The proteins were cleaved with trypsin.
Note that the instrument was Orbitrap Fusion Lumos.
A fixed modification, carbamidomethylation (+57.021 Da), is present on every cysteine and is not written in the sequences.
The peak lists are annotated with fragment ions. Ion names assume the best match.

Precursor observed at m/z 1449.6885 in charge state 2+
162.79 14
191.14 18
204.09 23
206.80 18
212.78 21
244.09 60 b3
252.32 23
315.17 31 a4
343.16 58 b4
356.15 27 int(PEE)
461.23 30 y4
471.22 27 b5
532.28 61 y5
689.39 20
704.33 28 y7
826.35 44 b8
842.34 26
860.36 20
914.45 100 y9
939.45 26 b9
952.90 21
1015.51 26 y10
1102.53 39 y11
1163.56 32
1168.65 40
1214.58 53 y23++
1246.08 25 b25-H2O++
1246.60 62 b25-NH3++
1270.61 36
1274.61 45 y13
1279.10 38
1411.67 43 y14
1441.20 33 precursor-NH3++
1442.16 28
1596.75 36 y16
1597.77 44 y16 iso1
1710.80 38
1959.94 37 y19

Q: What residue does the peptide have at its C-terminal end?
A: Lysine [K].

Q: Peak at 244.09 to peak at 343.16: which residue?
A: The spacing of 99.07 matches valine (V), whose residue mass is 99.07.

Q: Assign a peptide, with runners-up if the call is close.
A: DAGVQPEEISYINAHATSTPLGDAAENK, probability 99%